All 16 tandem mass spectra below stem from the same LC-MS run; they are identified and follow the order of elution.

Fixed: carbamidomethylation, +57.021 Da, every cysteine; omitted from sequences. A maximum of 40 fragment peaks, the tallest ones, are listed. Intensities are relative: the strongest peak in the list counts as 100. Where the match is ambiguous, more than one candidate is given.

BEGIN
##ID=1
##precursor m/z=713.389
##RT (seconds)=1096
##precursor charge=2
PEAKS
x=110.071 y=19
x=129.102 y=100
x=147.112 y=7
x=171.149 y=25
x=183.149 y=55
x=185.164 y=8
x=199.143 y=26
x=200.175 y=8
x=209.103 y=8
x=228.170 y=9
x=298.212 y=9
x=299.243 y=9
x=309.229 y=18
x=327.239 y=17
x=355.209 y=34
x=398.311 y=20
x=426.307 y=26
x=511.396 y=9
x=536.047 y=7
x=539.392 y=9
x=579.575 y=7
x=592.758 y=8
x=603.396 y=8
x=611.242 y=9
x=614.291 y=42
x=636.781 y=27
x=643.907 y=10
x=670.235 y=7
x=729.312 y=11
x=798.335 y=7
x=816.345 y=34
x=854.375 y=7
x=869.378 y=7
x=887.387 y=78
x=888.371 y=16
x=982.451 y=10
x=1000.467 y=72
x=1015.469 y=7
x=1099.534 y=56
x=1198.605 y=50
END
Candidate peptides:
1) KVVVIASDGSDHAK (prob. 99%)
Modifications: none; Bond coverage: 9 of 13; Protein match: UspA domain-containing protein (MEDL_42557, A0A8S3TL51); Protein's organism: Mytilus edulis; Observed mass: 1424.763 Da
Fragment ions: [(110.071, "Imm-H"), (129.102, "y1-H2O"), (147.112, "y1"), (171.149, "int VV-CO"), (199.143, "int VV"), (200.175, "a2"), (209.103, "int HA"), (228.170, "b2"), (298.212, "int VVV"), (299.243, "a3"), (309.229, "b3-H2O"), (327.239, "b3"), (355.209, "y3"), (398.311, "a4"), (426.307, "b4"), (511.396, "a5"), (539.392, "b5"), (614.291, "y6"), (729.312, "y7"), (798.335, "y8-H2O"), (816.345, "y8"), (869.378, "y9-H2O"), (887.387, "y9"), (982.451, "y10-H2O"), (1000.467, "y10"), (1099.534, "y11"), (1198.605, "y12")]

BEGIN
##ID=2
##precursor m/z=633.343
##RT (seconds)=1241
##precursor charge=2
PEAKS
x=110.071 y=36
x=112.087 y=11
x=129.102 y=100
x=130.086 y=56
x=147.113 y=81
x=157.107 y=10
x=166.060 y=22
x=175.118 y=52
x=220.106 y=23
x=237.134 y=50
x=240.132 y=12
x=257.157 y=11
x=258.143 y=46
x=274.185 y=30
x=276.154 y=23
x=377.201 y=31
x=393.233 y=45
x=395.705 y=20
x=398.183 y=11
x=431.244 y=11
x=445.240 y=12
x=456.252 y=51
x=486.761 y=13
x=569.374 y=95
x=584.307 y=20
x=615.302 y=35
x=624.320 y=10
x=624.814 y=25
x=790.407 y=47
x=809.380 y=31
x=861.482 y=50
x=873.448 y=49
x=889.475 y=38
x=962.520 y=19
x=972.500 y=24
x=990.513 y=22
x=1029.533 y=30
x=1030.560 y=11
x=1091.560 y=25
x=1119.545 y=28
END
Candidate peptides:
1) VHRPGWGVTEK (prob. 99%)
Modifications: none; Bond coverage: 6 of 10; Protein match: SLC30A5_7 (MEDL_24828, A0A8S3RVP8); Protein's organism: Mytilus edulis; Observed mass: 1264.671 Da
Fragment ions: [(110.071, "Imm-H"), (112.087, "Imm-R-NH3"), (129.102, "y1-H2O"), (130.086, "y1-NH3"), (147.113, "y1"), (237.134, "b2"), (258.143, "y2-H2O"), (276.154, "y2"), (377.201, "y3"), (393.233, "b3"), (395.705, "b7^2+"), (398.183, "int PGWG"), (445.240, "b8^2+"), (486.761, "b9-H2O^2+"), (624.814, "p-NH3^2+"), (790.407, "b7"), (861.482, "a8"), (873.448, "y8"), (889.475, "b8"), (962.520, "a9"), (972.500, "b9-H2O"), (990.513, "b9"), (1029.533, "y9"), (1119.545, "b10")]

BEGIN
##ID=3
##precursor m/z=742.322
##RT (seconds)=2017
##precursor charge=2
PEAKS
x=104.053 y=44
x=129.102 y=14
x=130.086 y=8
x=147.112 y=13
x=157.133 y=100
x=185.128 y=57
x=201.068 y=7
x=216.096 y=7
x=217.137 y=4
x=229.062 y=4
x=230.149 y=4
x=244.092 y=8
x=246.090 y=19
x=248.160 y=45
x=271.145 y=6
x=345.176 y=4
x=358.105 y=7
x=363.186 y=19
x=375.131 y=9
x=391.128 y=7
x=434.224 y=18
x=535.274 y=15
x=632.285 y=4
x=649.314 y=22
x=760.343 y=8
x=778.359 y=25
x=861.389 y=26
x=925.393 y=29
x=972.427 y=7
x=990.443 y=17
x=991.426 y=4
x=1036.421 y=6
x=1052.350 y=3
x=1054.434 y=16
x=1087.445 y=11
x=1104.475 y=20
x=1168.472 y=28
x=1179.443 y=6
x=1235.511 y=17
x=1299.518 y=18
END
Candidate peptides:
1) AIMNEM(+15.99)ENTADTK (prob. 99%)
Modifications: oxidation on M6; Bond coverage: 11 of 12; Protein match: F-ATPase gamma subunit (MEDL_4040, A0A8S3PYB2); Protein's organism: Mytilus edulis; Observed mass: 1482.629 Da
Fragment ions: [(104.053, "Imm-M"), (129.102, "y1-H2O"), (130.086, "y1-NH3"), (147.112, "y1"), (157.133, "a2"), (185.128, "b2"), (216.096, "int NT"), (230.149, "y2-H2O"), (244.092, "int NE"), (246.090, "int MN"), (248.160, "y2"), (345.176, "y3-H2O"), (363.186, "y3"), (375.131, "int MNE"), (391.128, "int NEM(+15.99)"), (434.224, "y4"), (535.274, "y5"), (632.285, "y6-NH3"), (649.314, "y6"), (760.343, "y7-H2O"), (778.359, "y7"), (861.389, "y8-CH4SO"), (925.393, "y8"), (1036.421, "y9-H2O"), (1054.434, "y9"), (1104.475, "y10-CH4SO"), (1168.472, "y10"), (1235.511, "y11-CH4SO"), (1299.518, "y11")]

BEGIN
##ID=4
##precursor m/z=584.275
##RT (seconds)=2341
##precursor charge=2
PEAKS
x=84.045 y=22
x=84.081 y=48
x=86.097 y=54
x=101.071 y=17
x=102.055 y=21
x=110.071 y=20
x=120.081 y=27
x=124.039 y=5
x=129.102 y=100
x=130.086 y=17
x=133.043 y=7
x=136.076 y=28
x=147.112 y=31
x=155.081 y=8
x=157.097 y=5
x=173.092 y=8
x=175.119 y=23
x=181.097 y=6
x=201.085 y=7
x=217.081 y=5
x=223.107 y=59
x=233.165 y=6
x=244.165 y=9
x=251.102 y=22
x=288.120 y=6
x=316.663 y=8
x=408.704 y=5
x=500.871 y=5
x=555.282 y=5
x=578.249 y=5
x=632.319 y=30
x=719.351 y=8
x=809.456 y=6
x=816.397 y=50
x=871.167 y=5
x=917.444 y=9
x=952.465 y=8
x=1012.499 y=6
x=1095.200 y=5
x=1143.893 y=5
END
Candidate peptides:
1) SYTPSPQMTR (prob. 99%)
Modifications: none; Bond coverage: 5 of 9; Protein match: Wiskott-Aldrich syndrome protein family member (MEDL_65504, A0A8S3VA01); Protein's organism: Mytilus edulis; Observed mass: 1166.535 Da
Fragment ions: [(84.045, "Imm-Q-NH3"), (101.071, "Imm-Q"), (136.076, "Imm-Y"), (175.119, "y1"), (223.107, "a2"), (251.102, "b2"), (316.663, "y5^2+"), (408.704, "y7^2+"), (632.319, "y5"), (719.351, "y6"), (816.397, "y7"), (917.444, "y8")]

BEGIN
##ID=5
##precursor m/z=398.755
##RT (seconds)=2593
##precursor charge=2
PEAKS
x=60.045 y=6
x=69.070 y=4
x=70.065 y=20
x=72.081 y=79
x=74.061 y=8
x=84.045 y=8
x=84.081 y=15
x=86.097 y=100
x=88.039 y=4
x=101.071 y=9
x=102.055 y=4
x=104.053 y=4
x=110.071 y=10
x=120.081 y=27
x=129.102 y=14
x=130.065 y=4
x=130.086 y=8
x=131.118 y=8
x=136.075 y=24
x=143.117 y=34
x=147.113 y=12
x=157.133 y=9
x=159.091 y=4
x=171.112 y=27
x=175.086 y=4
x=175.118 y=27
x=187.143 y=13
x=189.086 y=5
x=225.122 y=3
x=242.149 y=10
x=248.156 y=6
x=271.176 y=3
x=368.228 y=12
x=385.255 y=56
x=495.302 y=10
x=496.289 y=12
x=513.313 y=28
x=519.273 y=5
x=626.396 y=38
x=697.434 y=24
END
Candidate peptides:
1) VAIQPLR (prob. 99%)
Modifications: none; Bond coverage: 5 of 6; Protein match: Phosphoinositide phospholipase C (MEDL_67255, A0A8S3VD46); Protein's organism: Mytilus edulis; Observed mass: 795.495 Da
Fragment ions: [(70.065, "Imm-P"), (72.081, "Imm-V"), (84.045, "Imm-Q-NH3"), (86.097, "Imm-L/I"), (101.071, "Imm-Q"), (143.117, "a2"), (171.112, "b2"), (175.118, "y1"), (242.149, "int IQ"), (271.176, "y2-NH3"), (368.228, "y3-NH3"), (385.255, "y3"), (495.302, "y4-H2O"), (496.289, "y4-NH3"), (513.313, "y4"), (626.396, "y5"), (697.434, "y6")]

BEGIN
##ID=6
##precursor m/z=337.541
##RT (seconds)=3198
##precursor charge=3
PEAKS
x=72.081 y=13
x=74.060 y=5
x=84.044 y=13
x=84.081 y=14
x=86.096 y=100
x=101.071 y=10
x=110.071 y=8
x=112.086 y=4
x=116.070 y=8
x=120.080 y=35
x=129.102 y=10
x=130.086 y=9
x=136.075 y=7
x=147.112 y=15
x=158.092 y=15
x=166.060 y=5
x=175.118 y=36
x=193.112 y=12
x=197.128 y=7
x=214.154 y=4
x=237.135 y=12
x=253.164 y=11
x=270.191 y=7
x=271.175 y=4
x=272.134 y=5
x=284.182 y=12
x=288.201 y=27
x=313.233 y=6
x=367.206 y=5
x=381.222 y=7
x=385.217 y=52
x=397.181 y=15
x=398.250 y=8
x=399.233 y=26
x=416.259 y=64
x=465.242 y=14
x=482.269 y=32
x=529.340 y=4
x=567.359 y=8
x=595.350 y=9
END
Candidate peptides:
1) LRDPLQLR (prob. 99%)
Modifications: none; Bond coverage: 6 of 7; Protein match: Calcium uniporter protein (MEDL_48764, A0A8S3TRA9); Protein's organism: Mytilus edulis; Observed mass: 1009.601 Da
Fragment ions: [(84.044, "Imm-Q-NH3"), (86.096, "Imm-L/I"), (101.071, "Imm-Q"), (112.086, "Imm-R-NH3"), (158.092, "y1-NH3"), (175.118, "y1"), (193.112, "b3^2+"), (253.164, "b2-NH3"), (270.191, "b2"), (271.175, "y2-NH3"), (272.134, "int RD"), (288.201, "y2"), (367.206, "b3-H2O"), (385.217, "b3"), (398.250, "y3-H2O"), (399.233, "y3-NH3"), (416.259, "y3"), (465.242, "b4-NH3"), (482.269, "b4"), (529.340, "y4"), (567.359, "a5"), (595.350, "b5")]

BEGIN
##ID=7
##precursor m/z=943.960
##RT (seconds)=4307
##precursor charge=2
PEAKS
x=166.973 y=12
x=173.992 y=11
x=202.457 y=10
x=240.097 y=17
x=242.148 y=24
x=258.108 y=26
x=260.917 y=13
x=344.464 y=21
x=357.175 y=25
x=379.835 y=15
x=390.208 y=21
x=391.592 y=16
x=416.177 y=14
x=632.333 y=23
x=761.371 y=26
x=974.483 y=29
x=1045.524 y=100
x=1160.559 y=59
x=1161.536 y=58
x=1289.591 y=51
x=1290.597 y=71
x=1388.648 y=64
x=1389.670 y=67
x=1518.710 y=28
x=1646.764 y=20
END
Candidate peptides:
1) LQQEVEDANVELESQR (prob. 99%)
Modifications: none; Bond coverage: 9 of 15; Observed mass: 1885.905 Da
Fragment ions: [(240.097, "int QE-H2O"), (242.148, "b2"), (258.108, "int QE"), (357.175, "int QEV"), (390.208, "y3"), (632.333, "y5"), (761.371, "y6"), (974.483, "y8"), (1045.524, "y9"), (1160.559, "y10"), (1289.591, "y11"), (1290.597, "y11 13C"), (1388.648, "y12")]

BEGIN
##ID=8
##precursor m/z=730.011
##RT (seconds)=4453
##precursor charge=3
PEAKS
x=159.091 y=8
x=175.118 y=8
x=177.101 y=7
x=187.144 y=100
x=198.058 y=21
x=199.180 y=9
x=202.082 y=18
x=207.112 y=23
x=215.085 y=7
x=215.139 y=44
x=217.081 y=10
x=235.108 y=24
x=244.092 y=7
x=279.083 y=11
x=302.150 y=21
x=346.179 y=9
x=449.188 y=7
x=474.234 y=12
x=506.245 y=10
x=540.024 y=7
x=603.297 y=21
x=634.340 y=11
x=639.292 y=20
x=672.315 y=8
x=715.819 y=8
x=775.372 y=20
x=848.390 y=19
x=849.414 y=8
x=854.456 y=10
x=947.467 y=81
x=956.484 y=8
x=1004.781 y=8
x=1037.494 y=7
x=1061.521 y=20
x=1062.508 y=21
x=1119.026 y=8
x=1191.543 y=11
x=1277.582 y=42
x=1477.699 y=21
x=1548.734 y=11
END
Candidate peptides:
1) TLMM(+15.99)FATVSENPSEKETEK (prob. 95%)
Modifications: oxidation on M4; Bond coverage: 8 of 18; Observed mass: 2187.011 Da
Fragment ions: [(187.144, "a2"), (215.139, "b2"), (217.081, "int SE"), (244.092, "int EN"), (279.083, "int MM(+15.99)"), (346.179, "b3"), (474.234, "y8^2+"), (506.245, "y4"), (634.340, "y5"), (639.292, "y11^2+"), (672.315, "int PSEKET"), (947.467, "y8"), (1277.582, "y11"), (1477.699, "y13"), (1548.734, "y14")]

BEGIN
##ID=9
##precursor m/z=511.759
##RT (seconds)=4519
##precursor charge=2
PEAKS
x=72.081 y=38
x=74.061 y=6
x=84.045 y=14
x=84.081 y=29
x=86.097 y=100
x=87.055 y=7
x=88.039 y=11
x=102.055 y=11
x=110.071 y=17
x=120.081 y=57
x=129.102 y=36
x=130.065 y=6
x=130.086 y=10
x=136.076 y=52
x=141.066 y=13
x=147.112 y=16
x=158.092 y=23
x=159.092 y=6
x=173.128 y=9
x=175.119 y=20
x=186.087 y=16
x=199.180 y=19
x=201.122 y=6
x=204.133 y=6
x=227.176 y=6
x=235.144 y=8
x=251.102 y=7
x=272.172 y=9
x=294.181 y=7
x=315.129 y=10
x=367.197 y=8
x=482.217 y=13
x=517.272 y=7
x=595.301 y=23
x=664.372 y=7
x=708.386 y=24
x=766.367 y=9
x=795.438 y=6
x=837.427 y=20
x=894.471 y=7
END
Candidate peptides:
1) NAEILCFR (prob. 99%)
Modifications: only the fixed ones; Bond coverage: 5 of 7; Observed mass: 1021.503 Da
Fragment ions: [(84.045, "Imm-E-H2O"), (86.097, "Imm-L/I"), (87.055, "a1"), (102.055, "Imm-E"), (120.081, "Imm-F"), (158.092, "a2"), (175.119, "y1"), (186.087, "b2"), (199.180, "int IL-CO"), (227.176, "int IL"), (315.129, "b3"), (482.217, "y3"), (595.301, "y4"), (708.386, "y5"), (837.427, "y6")]

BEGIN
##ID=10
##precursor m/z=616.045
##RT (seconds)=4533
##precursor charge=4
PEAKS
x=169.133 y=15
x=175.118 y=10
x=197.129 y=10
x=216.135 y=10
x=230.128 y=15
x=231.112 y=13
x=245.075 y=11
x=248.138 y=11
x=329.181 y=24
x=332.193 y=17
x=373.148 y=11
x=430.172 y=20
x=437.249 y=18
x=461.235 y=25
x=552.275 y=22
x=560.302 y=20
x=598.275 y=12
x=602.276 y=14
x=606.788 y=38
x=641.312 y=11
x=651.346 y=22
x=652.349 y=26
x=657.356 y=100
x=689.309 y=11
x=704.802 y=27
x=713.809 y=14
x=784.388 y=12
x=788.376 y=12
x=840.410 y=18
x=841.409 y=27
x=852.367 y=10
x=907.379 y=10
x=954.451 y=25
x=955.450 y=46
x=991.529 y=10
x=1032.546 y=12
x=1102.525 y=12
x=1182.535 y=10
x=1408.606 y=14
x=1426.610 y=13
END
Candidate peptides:
1) EDFKDRIDEYDYSKPVEGQK (prob. 90%)
Modifications: none; Bond coverage: 6 of 19; Observed mass: 2460.151 Da
Fragment ions: [(245.075, "b2"), (329.181, "y6^2+"), (332.193, "y3"), (461.235, "y4"), (560.302, "y5"), (602.276, "b14^3+"), (657.356, "y6"), (704.802, "b11-H2O^2+"), (713.809, "b11^2+"), (1408.606, "b11-H2O"), (1426.610, "b11")]

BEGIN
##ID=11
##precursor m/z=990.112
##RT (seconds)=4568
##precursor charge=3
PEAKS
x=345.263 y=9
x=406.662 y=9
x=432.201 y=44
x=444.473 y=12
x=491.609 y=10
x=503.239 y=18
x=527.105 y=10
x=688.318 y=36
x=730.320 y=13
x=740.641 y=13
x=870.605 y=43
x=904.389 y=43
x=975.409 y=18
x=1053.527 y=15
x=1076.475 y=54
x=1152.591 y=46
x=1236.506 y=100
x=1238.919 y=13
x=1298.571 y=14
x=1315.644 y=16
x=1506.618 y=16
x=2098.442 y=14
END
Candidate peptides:
1) AGIKPEDVNEVYM(+15.99)GNVCTASEGQAPCR (prob. 90%)
Modifications: oxidation on M13; Bond coverage: 10 of 26; Protein match: acetyl-CoA C-acetyltransferase (MEDL_23607, A0A8S3RLH2); Protein's organism: Mytilus edulis; Observed mass: 2967.314 Da
Fragment ions: [(432.201, "y3"), (503.239, "y4"), (688.318, "y6"), (904.389, "y8"), (1053.527, "b10"), (1076.475, "y10"), (1152.591, "b11"), (1236.506, "y11"), (1315.644, "b12"), (1506.618, "y14")]

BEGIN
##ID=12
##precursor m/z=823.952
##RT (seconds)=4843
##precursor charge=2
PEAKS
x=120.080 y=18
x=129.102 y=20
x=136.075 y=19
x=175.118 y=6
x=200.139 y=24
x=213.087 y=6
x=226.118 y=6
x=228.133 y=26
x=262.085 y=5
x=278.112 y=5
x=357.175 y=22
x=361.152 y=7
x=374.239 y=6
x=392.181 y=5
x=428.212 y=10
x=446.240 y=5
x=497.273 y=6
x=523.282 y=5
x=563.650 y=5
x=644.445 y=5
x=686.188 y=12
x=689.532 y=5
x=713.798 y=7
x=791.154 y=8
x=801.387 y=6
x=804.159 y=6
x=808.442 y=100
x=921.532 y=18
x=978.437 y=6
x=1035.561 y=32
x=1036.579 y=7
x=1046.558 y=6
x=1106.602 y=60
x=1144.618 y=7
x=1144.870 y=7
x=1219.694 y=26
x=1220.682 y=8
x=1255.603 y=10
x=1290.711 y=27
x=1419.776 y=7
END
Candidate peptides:
1) NLEALANIPIHQSAR (prob. 99%)
Modifications: none; Bond coverage: 8 of 14; Protein match: TRPA1 (MEDL_34026, A0A8S3SII9); Protein's organism: Mytilus edulis; Observed mass: 1645.889 Da
Fragment ions: [(175.118, "y1"), (200.139, "a2"), (228.133, "b2"), (357.175, "b3"), (428.212, "b4"), (523.282, "b5-H2O"), (808.442, "y7"), (921.532, "y8"), (1035.561, "y9"), (1106.602, "y10"), (1219.694, "y11"), (1290.711, "y12"), (1419.776, "y13")]

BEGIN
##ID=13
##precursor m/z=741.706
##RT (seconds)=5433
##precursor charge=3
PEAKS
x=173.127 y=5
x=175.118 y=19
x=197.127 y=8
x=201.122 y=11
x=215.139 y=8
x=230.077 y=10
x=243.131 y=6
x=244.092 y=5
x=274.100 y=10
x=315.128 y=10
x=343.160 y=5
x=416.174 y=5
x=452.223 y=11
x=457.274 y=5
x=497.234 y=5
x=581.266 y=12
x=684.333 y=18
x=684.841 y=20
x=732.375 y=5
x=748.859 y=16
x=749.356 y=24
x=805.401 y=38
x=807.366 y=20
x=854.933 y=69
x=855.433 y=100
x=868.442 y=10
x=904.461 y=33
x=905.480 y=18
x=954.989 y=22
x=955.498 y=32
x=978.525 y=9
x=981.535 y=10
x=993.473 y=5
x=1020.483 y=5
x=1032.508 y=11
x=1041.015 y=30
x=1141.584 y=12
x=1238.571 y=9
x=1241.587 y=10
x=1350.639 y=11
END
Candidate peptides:
1) AAGDTVVLEIQYRPEEYNR (prob. 99%)
Modifications: none; Bond coverage: 11 of 18; Protein match: DLG1 (MEDL_20733, A0A8S3RHZ5); Protein's organism: Mytilus edulis; Observed mass: 2222.096 Da
Fragment ions: [(173.127, "int TV-CO"), (175.118, "y1"), (201.122, "int TV"), (215.139, "int LE-CO"), (243.131, "int LE"), (244.092, "int AGD"), (274.100, "int GDT"), (315.128, "b4"), (416.174, "b5"), (452.223, "y3"), (497.234, "b6-H2O"), (581.266, "y4"), (684.333, "y10^2+"), (748.859, "y11^2+"), (749.356, "y11^2+ 13C"), (805.401, "y12^2+"), (807.366, "y6"), (854.933, "y13^2+"), (855.433, "y13^2+ 13C"), (904.461, "y14^2+"), (954.989, "y15^2+"), (955.498, "y15^2+ 13C"), (1032.508, "y17-NH3^2+"), (1041.015, "y17^2+"), (1350.639, "y10-NH3")]

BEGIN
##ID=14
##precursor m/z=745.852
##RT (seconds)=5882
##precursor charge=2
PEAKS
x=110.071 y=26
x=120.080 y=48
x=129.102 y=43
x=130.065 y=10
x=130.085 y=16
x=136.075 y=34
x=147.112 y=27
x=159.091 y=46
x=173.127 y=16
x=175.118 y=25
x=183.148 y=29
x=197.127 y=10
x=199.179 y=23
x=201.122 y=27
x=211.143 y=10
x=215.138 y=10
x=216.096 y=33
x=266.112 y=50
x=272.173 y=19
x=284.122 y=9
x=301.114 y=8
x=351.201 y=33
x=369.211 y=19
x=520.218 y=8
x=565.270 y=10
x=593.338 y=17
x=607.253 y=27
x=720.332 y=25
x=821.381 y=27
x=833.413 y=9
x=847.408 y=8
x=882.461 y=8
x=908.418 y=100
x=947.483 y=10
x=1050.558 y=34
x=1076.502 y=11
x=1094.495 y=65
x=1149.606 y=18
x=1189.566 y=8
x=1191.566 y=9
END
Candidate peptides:
1) EGPLWSTLSDEEK (prob. 99%)
Modifications: none; Bond coverage: 8 of 12; Protein match: TFAM (MEDL_12468, A0A8S3QLQ9); Protein's organism: Mytilus edulis; Observed mass: 1489.689 Da
Fragment ions: [(129.102, "y1-H2O"), (130.085, "y1-NH3"), (147.112, "y1"), (159.091, "Imm-W"), (173.127, "int LS-CO"), (183.148, "int PL-CO"), (197.127, "int TL-H2O"), (201.122, "int LS"), (211.143, "int PL"), (215.138, "int TL"), (266.112, "b3-H2O"), (284.122, "b3"), (520.218, "y4"), (565.270, "b5-H2O"), (607.253, "y5"), (720.332, "y6"), (821.381, "y7"), (908.418, "y8"), (1094.495, "y9"), (1189.566, "y10-H2O")]

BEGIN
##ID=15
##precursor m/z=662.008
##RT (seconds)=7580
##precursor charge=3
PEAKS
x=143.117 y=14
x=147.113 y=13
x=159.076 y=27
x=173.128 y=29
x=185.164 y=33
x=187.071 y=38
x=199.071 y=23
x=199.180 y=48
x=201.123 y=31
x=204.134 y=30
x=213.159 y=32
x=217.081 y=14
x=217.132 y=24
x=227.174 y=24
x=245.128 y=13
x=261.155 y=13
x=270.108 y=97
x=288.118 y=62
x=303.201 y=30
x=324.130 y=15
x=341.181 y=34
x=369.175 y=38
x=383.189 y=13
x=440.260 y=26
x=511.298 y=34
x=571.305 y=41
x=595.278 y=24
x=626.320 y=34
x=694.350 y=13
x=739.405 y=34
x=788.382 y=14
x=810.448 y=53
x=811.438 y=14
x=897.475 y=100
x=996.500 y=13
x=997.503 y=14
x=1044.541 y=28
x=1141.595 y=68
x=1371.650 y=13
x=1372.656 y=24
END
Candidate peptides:
1) ADTVLLDDPFSALDAHVGK (prob. 99%)
Modifications: none; Bond coverage: 14 of 18; Protein match: ABCC9 (MEDL_63828, A0A8S3VBW3); Protein's organism: Mytilus edulis; Observed mass: 1983.002 Da
Fragment ions: [(147.113, "y1"), (159.076, "a2"), (173.128, "int TV-CO"), (185.164, "int VL-CO"), (187.071, "b2"), (199.071, "int DT-H2O"), (199.180, "int LL-CO"), (201.123, "int TV"), (204.134, "y2"), (213.159, "int VL"), (217.081, "int DT"), (217.132, "int PF-CO"), (227.174, "int LL"), (245.128, "int PF"), (270.108, "b3-H2O"), (288.118, "b3"), (303.201, "y3"), (324.130, "int DAH"), (369.175, "b4-H2O"), (440.260, "y4"), (511.298, "y5"), (571.305, "y11^2+"), (626.320, "y6"), (739.405, "y7"), (810.448, "y8"), (897.475, "y9"), (1044.541, "y10"), (1141.595, "y11"), (1371.650, "y13")]

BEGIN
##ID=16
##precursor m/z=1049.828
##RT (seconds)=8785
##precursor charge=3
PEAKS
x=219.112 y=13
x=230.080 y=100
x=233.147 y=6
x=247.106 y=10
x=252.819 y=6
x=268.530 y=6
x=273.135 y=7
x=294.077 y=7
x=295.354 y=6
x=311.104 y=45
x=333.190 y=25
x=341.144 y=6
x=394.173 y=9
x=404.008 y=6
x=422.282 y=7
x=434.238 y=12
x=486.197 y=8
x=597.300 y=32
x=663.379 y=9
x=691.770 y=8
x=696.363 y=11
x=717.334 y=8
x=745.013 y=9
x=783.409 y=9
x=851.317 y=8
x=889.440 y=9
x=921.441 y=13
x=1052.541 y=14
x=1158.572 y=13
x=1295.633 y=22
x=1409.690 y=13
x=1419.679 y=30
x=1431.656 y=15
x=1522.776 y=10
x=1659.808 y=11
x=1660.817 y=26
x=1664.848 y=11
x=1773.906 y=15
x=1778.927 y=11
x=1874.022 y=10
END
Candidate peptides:
1) YM(+15.99)FDFLDDQALLHNIQDQEVVYTWK (prob. 90%)
Modifications: oxidation on M2; Bond coverage: 8 of 24; Protein match: PLXNA (MEDL_1020, A0A8S3PQ76); Protein's organism: Mytilus edulis; Observed mass: 3146.462 Da
Fragment ions: [(247.106, "b2-CH4SO"), (311.104, "b2"), (333.190, "y2"), (394.173, "b3-CH4SO"), (434.238, "y3"), (597.300, "y4"), (696.363, "y5"), (1052.541, "y8"), (1295.633, "y10"), (1659.808, "y13")]

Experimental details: organism=Mytilus edulis. Experimental condition: material: digestive gland mitochondria; extract: phosphoprotein enrichment; treatment: normoxic control. Protein digestion was performed with trypsin. Analysis was carried out on Q Exactive.